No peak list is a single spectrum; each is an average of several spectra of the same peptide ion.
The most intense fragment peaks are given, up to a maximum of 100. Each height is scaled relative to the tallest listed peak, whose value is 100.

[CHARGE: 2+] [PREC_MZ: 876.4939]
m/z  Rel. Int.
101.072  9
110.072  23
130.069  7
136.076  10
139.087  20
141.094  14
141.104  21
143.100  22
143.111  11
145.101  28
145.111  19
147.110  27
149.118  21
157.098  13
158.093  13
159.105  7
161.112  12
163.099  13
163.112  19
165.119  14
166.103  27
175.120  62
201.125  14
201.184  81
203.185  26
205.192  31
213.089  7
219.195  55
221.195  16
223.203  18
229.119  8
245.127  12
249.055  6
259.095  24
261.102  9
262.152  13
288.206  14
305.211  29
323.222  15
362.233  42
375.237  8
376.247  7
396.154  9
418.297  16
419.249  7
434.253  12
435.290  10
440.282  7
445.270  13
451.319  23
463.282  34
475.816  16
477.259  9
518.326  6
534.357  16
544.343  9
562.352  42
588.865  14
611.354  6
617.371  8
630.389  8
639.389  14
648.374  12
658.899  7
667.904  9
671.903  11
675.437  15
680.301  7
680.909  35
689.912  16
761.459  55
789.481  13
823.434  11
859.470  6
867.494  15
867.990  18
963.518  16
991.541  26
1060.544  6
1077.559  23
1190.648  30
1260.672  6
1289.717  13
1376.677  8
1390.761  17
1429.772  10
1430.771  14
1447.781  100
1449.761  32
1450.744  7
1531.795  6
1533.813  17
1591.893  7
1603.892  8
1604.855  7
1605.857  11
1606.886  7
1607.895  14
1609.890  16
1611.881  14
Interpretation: [iTRAQ8plex]-GTVLNSDISSVISR [99%]
Modified residues: an iTRAQ 8-plex tag on the N-terminus | Molecular formula: C67[13C]7H130N21[15N]O26 | Intensity explained: 32% | Protein: D-ribose pyranase (rbsD, P04982) | Stretches of unproven order: S6-D7, S9-V11
Ions assigned:
y1-NH3	158.093
y1	175.120
y2-NH3	245.127
y2	262.152
whole tag	305.211
b1	362.233
y3	375.237
a2	435.290
b2-H2O	445.270
b2	463.282
a3	534.357
b3-H2O	544.343
b3	562.352
y6	648.374
b4	675.437
y7	761.459
b5	789.481
precursor-H2O²⁺	867.494
precursor-NH3²⁺	867.990
y9	963.518
b7	991.541
y10-NH3	1060.544
y10	1077.559
y11	1190.648
b10-H2O	1260.672
y12	1289.717
y13	1390.761

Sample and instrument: The material is from Escherichia coli. Fragment ions were generated by HCD.